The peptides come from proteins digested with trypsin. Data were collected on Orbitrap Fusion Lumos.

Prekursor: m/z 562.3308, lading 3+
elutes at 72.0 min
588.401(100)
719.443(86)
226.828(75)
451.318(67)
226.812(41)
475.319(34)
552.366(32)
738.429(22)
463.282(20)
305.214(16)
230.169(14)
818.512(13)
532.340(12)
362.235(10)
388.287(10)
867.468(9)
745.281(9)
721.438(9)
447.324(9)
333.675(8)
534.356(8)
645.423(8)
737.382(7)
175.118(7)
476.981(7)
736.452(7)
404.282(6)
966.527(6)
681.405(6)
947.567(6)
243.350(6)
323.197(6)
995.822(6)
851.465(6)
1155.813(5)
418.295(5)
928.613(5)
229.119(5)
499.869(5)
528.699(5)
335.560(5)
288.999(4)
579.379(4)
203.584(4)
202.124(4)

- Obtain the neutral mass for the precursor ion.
  The m/z less the proton mass (1.00728), all multiplied by 3, is 1683.971 Da.

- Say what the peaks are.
  451.318 y1 +K(tmtpro); 552.366 y2 +T; 681.405 y3 +E; 738.429 y4 +G; 867.468 y5 +E; 362.235 b1 +(tmtpro)-G; 475.319 b2 +L; 588.401 b3 +L; 719.443 b4 +M; 818.512 b5 +V; 534.356 y2-18; 447.324 a2; 229.119 int VE; 305.214 whole tag

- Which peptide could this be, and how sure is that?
  1. (tmtpro)-GLLMVEGETK(tmtpro) (0.99)

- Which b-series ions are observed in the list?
  b1, b2, b3, b4 and b5.